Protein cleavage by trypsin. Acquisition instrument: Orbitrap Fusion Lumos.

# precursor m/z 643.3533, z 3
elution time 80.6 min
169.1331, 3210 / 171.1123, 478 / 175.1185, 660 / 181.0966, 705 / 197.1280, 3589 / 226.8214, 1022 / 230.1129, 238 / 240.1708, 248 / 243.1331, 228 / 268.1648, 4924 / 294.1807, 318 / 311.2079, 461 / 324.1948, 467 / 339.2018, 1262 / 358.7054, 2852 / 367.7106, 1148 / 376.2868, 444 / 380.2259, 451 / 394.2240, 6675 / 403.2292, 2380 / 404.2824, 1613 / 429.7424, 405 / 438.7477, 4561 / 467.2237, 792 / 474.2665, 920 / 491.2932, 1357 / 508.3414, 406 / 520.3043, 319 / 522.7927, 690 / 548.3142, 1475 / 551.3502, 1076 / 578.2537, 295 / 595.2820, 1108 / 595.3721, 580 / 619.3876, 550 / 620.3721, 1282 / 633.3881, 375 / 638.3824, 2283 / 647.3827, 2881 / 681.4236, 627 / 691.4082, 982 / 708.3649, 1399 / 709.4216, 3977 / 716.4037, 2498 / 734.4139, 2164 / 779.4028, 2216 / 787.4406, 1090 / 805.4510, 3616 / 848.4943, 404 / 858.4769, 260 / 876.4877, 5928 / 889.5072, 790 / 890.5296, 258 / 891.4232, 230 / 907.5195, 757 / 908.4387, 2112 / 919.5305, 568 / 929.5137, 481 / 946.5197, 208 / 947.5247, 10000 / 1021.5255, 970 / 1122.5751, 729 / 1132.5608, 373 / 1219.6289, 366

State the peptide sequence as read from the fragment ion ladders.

From precursor m/z 643.3533 and charge 3+, the neutral mass comes to 1927.038 Da.

y series (read from the C-terminus; start 19.018, water plus a proton):
y1 175.1185: +156.1007 = R
y3 467.2237: +292.1052 = a gap (could be E + Y, in either order)
y4 595.2820: +128.0583 = Q
y5 708.3649: +113.0829 = L/I
y6 779.4028: +71.0379 = A
y7 908.4387: +129.0359 = E
y8 1021.5255: +113.0868 = L/I
y9 1122.5751: +101.0496 = T
y10 1219.6289: +97.0538 = P
What is left from the last y ion to MH+: 708.42 = residues left unassigned

b series | from N-terminus | start H+ (1.007):
b1 404.2824: +403.2751 = V with the terminal +304.21
b2 551.3502: +147.0678 = F
b3 638.3824: +87.0322 = S
b4 709.4216: +71.0392 = A
b6 907.5195: +198.0979 = a gap (could be P + T, in either order)

What the steps support is [TMTpro]-VFSAPTLEALQ[gap 292.1052]R; they leave the rest open. Mass does not tell L from I, so L stands for either.

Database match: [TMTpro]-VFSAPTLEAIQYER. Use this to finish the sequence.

The gap of 292.1052 is YE, calculated 292.106.
Whole peptide: calculated 1927.038 Da, measured 1927.038.

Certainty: high, 99%
Ions assigned:
m/z 175.1185: y(1) +R
m/z 467.2237: y(3) +YE
m/z 595.2820: y(4) +Q
m/z 708.3649: y(5) +I
m/z 779.4028: y(6) +A
m/z 908.4387: y(7) +E
m/z 1021.5255: y(8) +L
m/z 1122.5751: y(9) +T
m/z 1219.6289: y(10) +P
m/z 404.2824: b(1) +[TMTpro]-V
m/z 551.3502: b(2) +F
m/z 638.3824: b(3) +S
m/z 709.4216: b(4) +A
m/z 907.5195: b(6) +PT
m/z 578.2537: y(4)-NH3
m/z 891.4232: y(7)-NH3
m/z 620.3721: b(3)-H2O
m/z 691.4082: b(4)-H2O
m/z 889.5072: b(6)-H2O
m/z 376.2868: a(1)
m/z 681.4236: a(4)